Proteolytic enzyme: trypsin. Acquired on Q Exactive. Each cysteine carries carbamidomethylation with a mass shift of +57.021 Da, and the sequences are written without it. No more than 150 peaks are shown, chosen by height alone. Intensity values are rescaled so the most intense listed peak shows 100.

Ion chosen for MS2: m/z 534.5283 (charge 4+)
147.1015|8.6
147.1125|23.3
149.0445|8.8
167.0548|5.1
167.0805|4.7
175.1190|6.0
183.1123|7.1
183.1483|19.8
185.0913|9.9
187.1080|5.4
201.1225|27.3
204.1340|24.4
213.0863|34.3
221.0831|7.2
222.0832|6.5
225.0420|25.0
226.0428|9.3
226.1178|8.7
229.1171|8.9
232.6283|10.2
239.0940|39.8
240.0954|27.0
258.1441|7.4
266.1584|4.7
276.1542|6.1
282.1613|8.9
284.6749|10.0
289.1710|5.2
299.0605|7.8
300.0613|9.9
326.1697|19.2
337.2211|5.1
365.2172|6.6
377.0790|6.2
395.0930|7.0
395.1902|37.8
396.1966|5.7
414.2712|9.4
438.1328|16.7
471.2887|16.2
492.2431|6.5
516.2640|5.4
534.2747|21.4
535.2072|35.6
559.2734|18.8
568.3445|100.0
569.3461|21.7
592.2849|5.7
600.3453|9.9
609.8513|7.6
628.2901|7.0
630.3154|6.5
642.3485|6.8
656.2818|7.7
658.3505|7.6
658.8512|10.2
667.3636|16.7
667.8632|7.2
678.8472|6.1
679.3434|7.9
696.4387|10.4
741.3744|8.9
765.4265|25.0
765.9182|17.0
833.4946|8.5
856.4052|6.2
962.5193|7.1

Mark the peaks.
147.1125 -> y1 +K; 204.1340 -> y2 +G; 414.2712 -> y4 +PI; 471.2887 -> y5 +G; 568.3445 -> y6 +P; 284.6749 -> y6²⁺; 696.4387 -> y7 +K; 833.4946 -> y8 +H; 667.3636 -> y12²⁺; 765.4265 -> y14²⁺ +PV; 326.1697 -> b3 +LPD; 187.1080 -> y2-NH3; 658.3505 -> y12-H2O²⁺; 658.8512 -> y12-NH3²⁺; 962.5193 -> y18-H3PO4²⁺; 183.1483 -> a2; 365.2172 -> internal PGPI; 569.3461 -> y6 iso1; 667.8632 -> y12²⁺ iso1

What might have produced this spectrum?
LPDLS(ph)PVENKEHKPGPIGK
Match confidence: very strong, 99%
Lower-ranked matches: none

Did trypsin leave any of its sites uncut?
Cleavage was missed after K10, for a total of 1.

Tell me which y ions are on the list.
y1, y2, y4, y5, y6, y7, y8, y12 and y14.

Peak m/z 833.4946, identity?
mz=833.4946; ion=y8; description=the last 8 residues (HKPGPIGK), charge 1+